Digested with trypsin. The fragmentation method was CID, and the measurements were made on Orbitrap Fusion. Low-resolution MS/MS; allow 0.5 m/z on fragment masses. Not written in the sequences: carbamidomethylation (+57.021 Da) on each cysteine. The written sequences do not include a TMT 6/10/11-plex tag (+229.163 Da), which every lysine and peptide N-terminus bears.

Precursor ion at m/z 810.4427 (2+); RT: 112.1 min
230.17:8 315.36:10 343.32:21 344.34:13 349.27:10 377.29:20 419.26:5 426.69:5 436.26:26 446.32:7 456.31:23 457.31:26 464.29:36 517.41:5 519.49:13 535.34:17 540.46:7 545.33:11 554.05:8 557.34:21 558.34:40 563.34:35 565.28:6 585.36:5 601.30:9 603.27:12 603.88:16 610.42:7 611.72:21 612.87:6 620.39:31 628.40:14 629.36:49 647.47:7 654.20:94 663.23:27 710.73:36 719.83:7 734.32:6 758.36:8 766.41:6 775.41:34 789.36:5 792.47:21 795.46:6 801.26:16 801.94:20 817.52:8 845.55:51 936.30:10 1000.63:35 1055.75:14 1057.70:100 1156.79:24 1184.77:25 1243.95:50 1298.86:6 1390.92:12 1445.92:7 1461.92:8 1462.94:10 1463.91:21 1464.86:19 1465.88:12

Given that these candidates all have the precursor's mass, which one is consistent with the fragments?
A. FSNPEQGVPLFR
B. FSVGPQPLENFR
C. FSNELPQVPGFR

B
Series b and y, matched ions: 7 for A, 16 for B and 7 for C.

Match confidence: very high
Fragment assignments: y4 (565.28), y6 (775.41), y8 (1000.63), y9 (1057.70), y10 (1156.79), y11 (1243.95), b1 (377.29), b2 (464.29), b3 (563.34), b4 (620.39), b6 (845.55), b8 (1055.75), b9 (1184.77), b10 (1298.86), b11 (1445.92), y3-17 (419.26), y6-17 (758.36), b2-18 (446.32), b3-18 (545.33), a1 (349.27), a3 (535.34), a6 (817.52), y3 or a2 (436.26), precursor-18^2+ (801.26)